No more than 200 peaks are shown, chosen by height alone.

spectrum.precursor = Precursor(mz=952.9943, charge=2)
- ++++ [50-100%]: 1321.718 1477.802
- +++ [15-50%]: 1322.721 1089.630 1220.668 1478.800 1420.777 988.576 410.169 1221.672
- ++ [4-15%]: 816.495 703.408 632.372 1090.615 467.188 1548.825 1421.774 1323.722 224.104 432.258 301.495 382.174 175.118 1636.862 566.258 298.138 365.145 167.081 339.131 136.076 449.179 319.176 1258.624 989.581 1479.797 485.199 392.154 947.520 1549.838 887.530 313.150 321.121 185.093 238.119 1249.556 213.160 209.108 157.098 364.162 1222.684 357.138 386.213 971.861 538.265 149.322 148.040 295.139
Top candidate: DGPSAGVTMTTALASLLSGR
Certainty: very high
Modified residues: none
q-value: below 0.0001
Measured neutral mass: 1903.974 Da
Matched peaks: 157.098 -> internal GV, 167.081 -> internal PS-H2O, 175.118 -> y1, 185.093 -> internal PS, 313.150 -> internal GPSA, 319.176 -> y3, 339.131 -> b4-H2O, 357.138 -> b4, 410.169 -> b5-H2O, 432.258 -> y4, 467.188 -> b6-H2O, 485.199 -> b6, 566.258 -> b7-H2O, 632.372 -> y6, 703.408 -> y7, 816.495 -> y8, 887.530 -> y9, 988.576 -> y10, 989.581 -> y10+i, 1089.630 -> y11, 1220.668 -> y12, 1221.672 -> y12+i, 1222.684 -> y12+2i, 1321.718 -> y13, 1322.721 -> y13+i, 1323.722 -> y13+2i, 1420.777 -> y14, 1421.774 -> y14+i, 1477.802 -> y15, 1478.800 -> y15+i, 1479.797 -> y15+2i, 1548.825 -> y16, 1549.838 -> y16+i

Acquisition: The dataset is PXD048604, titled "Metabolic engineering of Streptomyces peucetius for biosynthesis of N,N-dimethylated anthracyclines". The sample is from Streptomyces peucetius subsp. caesius. The digest was prepared with trypsin. The spectra come from Q Exactive HF, and fragmentation was by HCD.